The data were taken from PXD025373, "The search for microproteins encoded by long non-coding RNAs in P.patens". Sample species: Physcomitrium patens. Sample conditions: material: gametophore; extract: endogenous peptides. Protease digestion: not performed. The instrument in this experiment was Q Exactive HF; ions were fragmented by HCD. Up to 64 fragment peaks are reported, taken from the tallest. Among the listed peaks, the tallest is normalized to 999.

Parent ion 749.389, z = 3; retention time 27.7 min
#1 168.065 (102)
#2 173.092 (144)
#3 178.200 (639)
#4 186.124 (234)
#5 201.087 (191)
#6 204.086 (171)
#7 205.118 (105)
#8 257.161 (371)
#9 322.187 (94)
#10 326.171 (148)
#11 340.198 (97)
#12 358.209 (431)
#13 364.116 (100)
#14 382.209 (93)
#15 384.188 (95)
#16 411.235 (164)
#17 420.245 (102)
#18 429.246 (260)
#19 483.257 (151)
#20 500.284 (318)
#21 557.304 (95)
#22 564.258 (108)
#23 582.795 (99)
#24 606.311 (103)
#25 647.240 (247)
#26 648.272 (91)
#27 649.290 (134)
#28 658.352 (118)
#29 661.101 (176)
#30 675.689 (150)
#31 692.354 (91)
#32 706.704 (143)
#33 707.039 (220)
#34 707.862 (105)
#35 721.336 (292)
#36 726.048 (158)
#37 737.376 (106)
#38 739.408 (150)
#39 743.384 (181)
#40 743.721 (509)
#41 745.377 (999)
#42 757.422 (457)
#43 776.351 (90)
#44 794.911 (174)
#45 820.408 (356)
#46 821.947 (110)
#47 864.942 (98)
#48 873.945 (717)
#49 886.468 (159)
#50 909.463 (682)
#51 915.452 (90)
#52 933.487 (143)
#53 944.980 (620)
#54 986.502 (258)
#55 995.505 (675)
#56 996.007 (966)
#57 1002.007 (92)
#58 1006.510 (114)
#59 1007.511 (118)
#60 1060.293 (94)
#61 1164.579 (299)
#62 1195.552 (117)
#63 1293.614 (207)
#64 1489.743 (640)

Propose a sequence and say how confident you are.
AGKTAAGTVPVEGTGEKKHGFFG - very strong

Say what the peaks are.
564.258 [y5]; 692.354 [y6]; 1006.510 [y9]; 1164.579 [y11]; 582.795 [y11++]; 1293.614 [y12]; 1489.743 [y14]; 745.377 [y14++]; 794.911 [y15++]; 873.945 [y17++]; 909.463 [y18++]; 944.980 [y19++]; 995.505 [y20++]; 706.704 [y21+++]; 257.161 [b3]; 358.209 [b4]; 429.246 [b5]; 500.284 [b6]; 557.304 [b7]; 658.352 [b8]; 757.422 [b9]; 864.942 [y17-H2O++]; 986.502 [y20-H2O++]; 340.198 [b4-H2O]; 411.235 [b5-H2O]; 483.257 [b6-NH3]; 739.408 [b9-H2O]; 743.384 [p-H2O+++]; 743.721 [p-NH3+++]; 173.092 [int(TA)]; 186.124 [int(GK)]; 326.171 [int(PVE)]; 707.039 [y21+++ isotope]; 996.007 [y20++ isotope]; 1007.511 [y9 isotope]